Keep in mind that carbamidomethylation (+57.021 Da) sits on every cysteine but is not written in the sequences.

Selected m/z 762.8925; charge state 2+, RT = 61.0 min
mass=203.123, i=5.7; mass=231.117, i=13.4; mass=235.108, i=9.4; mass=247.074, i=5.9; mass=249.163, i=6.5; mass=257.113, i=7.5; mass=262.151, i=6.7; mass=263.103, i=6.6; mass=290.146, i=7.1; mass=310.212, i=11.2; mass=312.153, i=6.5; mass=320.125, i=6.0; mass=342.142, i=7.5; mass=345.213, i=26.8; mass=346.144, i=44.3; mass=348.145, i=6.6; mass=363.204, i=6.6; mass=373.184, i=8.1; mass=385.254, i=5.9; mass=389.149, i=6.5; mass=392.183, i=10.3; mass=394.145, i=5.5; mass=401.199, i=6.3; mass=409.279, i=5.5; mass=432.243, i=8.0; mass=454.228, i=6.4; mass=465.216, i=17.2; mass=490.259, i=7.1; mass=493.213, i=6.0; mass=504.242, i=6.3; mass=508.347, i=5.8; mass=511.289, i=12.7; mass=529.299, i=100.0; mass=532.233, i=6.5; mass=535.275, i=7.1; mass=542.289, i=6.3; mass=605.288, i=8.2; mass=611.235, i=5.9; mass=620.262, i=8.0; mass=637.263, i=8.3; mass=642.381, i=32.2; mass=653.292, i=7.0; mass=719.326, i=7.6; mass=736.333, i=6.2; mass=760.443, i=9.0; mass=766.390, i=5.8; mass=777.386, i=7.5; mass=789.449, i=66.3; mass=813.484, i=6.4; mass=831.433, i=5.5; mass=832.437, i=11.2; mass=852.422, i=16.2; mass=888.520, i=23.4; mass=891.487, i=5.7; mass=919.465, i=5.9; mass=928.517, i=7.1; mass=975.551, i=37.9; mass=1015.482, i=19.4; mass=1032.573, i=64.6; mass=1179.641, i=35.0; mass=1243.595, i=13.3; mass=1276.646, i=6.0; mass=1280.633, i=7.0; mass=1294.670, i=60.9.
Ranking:
1. VMDFGSVFLPSPTK 99%
Modified residues: none; Mass error: +0.7 ppm; Backbone bonds with an ion: 10 of 13; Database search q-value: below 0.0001; Observed mass: 1523.770 Da
Matched peaks:
203.12,a2
231.12,b2
235.11,int. DF-CO
247.07,int. MD
263.10,int. DF
320.13,int. DFG
345.21,y3
346.14,b3
394.15,int. MDF
432.24,y4
465.22,a4
493.21,b4
511.29,y5-H2O
529.30,y5
637.26,b6
642.38,y6
736.33,b7
789.45,y7
888.52,y8
975.55,y9
1032.57,y10
1179.64,y11
1276.65,y12-H2O
1294.67,y12

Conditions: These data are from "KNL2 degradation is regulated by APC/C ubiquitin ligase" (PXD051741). The sample material stems from Arabidopsis thaliana. Conditions of this sample: extract: IgG bead affinity purification, in-gel tryptic digest. Digested with trypsin. Mass spectrometer: maXis.